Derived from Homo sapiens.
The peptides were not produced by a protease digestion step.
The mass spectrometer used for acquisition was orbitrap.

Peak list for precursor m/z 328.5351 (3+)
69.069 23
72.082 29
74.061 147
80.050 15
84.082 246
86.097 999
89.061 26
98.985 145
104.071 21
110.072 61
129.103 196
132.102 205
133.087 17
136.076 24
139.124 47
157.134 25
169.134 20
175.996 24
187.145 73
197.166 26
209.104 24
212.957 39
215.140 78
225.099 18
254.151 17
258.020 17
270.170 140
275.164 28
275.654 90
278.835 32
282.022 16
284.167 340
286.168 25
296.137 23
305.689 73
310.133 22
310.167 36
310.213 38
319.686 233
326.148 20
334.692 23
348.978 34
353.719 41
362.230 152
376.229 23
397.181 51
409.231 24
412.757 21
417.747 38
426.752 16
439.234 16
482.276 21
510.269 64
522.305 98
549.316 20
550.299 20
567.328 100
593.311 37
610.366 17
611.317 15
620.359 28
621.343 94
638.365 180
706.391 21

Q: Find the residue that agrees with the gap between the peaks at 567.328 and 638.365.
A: Observed difference: 71.037. Matching residue: alanine (A). Residue mass: 71.037.

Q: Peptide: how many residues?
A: Residues: 9.

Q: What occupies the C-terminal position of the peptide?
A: It is leucine or isoleucine (L/I).

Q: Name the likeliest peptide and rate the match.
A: {"KLTSHAITL": "confident, 98%"}

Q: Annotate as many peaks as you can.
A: 132.10 [y1 +L]; 567.33 [b5]; 284.17 [b5^2+]; 638.37 [b6 +A]; 319.69 [b6^2+]; 376.23 [b7^2+ +I]; 426.75 [b8^2+ +T]; 215.14 [y2-18]; 549.32 [b5-18]; 550.30 [b5-17]; 275.16 [b5-18^2+]; 275.65 [b5-17^2+]; 620.36 [b6-18]; 621.34 [b6-17]; 417.75 [b8-18^2+]; 610.37 [a6]; 209.10 [internal HA]; 225.10 [internal SH]; 296.14 [internal SHA]; 326.15 [internal TSH]; 439.23 [internal LTSH]; 74.06 [imm T]; 84.08 [imm K-17]; 86.10 [imm L/I]; 110.07 [imm H]

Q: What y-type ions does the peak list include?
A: y1.

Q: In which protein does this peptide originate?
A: MLX-interacting protein (MLXIP, Q9HAP2), residues 751 to 759.

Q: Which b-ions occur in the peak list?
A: b5, b6, b7 and b8.